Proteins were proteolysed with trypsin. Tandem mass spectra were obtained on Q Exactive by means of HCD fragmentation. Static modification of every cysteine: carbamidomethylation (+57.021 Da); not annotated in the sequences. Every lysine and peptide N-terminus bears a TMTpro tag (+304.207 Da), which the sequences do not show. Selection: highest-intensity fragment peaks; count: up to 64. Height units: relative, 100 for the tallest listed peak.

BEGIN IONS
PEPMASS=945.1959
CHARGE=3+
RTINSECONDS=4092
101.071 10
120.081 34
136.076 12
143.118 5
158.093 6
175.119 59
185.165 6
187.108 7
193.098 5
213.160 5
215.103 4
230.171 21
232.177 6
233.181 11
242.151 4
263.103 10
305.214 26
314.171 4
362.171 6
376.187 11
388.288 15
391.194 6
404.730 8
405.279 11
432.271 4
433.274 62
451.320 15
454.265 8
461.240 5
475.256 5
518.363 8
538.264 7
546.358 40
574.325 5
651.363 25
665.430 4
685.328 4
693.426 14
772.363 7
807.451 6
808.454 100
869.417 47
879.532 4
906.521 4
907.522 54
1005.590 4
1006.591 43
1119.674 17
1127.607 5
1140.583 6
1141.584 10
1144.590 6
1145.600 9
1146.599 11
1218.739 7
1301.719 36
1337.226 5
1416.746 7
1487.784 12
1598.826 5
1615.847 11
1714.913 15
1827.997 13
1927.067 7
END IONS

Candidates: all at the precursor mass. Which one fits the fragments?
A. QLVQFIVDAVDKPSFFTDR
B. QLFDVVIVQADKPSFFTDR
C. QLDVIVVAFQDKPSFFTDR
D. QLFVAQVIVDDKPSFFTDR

B, that is, QLFDVVIVQADKPSFFTDR.

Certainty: very high
Peak annotations: 175.119 y1, 391.194 y3, 538.264 y4, 685.328 y5, 772.363 y6, 869.417 y7, 1301.719 y8, 651.363 y8^2+, 1416.746 y9, 1487.784 y10, 1615.847 y11, 1714.913 y12, 1827.997 y13, 1927.067 y14, 433.274 b1, 546.358 b2, 693.426 b3, 808.454 b4, 907.522 b5, 1006.591 b6, 1119.674 b7, 1218.739 b8, 158.093 y1-NH3, 1598.826 y11-NH3, 405.279 a1, 518.363 a2, 665.430 a3, 879.532 a5, 185.165 internal-VI-CO, 187.108 internal-DV-CO, 213.160 internal-VI, 215.103 internal-DV, 263.103 internal-FD, 314.171 internal-DVV, 362.171 internal-FDV, 376.187 internal-LFD, 461.240 internal-FDVV, 475.256 internal-LFDV, 101.071 imm. Q, 120.081 imm. F, 305.214 tag ion